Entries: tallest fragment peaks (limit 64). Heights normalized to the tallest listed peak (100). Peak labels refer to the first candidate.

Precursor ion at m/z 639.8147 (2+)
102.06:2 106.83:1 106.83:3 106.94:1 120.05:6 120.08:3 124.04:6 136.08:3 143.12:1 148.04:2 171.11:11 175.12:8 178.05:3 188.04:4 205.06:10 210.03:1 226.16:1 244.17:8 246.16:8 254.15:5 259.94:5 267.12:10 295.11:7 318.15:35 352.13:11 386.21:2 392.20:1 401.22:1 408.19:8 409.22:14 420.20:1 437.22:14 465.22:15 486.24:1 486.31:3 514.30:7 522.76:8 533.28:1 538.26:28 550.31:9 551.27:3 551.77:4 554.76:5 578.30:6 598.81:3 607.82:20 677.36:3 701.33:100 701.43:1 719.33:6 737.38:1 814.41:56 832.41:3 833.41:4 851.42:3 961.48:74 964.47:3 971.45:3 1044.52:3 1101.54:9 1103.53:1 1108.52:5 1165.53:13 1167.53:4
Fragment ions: 175.12 = y1+ +R, 246.16 = y2+ +A, 409.22 = y3+ +Y, 538.26 = y4+ +E, 701.33 = y5+ +Y, 814.41 = y6+ +L, 961.48 = y7+ +F, 1108.52 = y8+ +M[Oxidation], 554.76 = y8++, 1165.53 = y9+ +G, 171.11 = b2+ +LG, 318.15 = b3+ +M[Oxidation], 465.22 = b4+ +F, 578.30 = b5+ +L, 392.20 = y3-NH3+, 1044.52 = y8-CH4SO+, 522.76 = y8-CH4SO++, 1101.54 = y9-CH4SO+, 254.15 = b3-CH4SO+, 401.22 = b4-CH4SO+, 514.30 = b5-CH4SO+, 677.36 = b6-CH4SO+, 143.12 = a2+, 437.22 = a4+, 550.31 = a5+, 607.82 = p-CH4SO++, 205.06 = int(GM[Oxidation]), 267.12 = int(M[Oxidation]F-CO), 295.11 = int(M[Oxidation]F), 352.13 = int(GM[Oxidation]F), 408.19 = int(M[Oxidation]FL), 102.06 = immonium E, 120.08 = immonium F, 136.08 = immonium Y
Candidate: LGM[Oxidation]FLYEYAR
Confidence: confident
Modified residues: oxidation on M3 | Formula: C60H87N13O16S | Calculated monoisotopic mass: 1277.6114 Da | Error: +2.7 ppm | Cleavages seen: 9 of 9 | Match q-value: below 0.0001 | From protein: Albumin (ALB, P02768) | Organism: Homo sapiens | Measured neutral mass: 1277.615 Da | Cleavage: one end was not made by the enzyme

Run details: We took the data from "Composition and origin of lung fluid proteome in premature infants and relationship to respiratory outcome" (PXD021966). Sample from Homo sapiens. Recorded for this sample: material: tracheal aspirate; clinical group: intubated premature infant with lung injury. enzyme=trypsin. The spectra come from Q Exactive, and fragmentation was by HCD.